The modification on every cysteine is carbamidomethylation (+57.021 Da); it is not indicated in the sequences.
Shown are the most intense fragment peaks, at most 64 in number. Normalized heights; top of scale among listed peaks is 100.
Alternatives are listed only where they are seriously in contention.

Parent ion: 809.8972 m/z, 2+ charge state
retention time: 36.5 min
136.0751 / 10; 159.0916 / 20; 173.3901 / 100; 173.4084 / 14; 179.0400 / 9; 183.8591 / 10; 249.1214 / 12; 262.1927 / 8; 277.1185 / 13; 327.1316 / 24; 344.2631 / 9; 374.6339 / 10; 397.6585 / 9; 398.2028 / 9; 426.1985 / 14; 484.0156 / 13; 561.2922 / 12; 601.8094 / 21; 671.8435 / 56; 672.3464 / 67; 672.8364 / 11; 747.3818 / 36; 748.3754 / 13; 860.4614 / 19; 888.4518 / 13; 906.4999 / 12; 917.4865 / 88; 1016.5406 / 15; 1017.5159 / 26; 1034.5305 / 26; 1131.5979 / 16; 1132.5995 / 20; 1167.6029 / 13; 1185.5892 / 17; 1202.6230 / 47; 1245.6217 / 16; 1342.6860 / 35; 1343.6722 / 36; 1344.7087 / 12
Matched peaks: 159.0916: W immonium, 249.1214: a2+, 277.1185: b2+, 327.1316: internal PND, 426.1985: internal PNDV, 561.2922: y5+, 671.8435: y12++, 672.3464: y12++ 13C, 747.3818: y6+, 860.4614: y7+, 917.4865: y8+, 1016.5406: y9+, 1131.5979: y10+, 1132.5995: y10+ 13C, 1245.6217: y11+, 1342.6860: y12+
Top hit: FEPNDVGLWEGVTR
Est. probability: 99%
Competing matches: none
Molecular formula: C73H107N19O23
Share of listed intensity explained: 51%
Backbone bonds with an ion: 8 of 13
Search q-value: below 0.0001
Source protein: Phage tail sheath protein (FEAC_28460, A0A0D8FR14)
Location: 438-451
Organism: Ferrimicrobium acidiphilum
Neutral mass: 1617.780 Da

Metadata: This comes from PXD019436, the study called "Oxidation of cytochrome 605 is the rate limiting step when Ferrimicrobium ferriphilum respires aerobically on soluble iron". The sample was obtained from Ferrimicrobium acidiphilum DSM 19497. Experimental condition: run type: fraction series; strain: DSM 19497; material: cells; fraction: basic reverse phase fraction 09. The peptides result from digestion with trypsin. Precursors were fragmented using HCD; instrument: Orbitrap Fusion.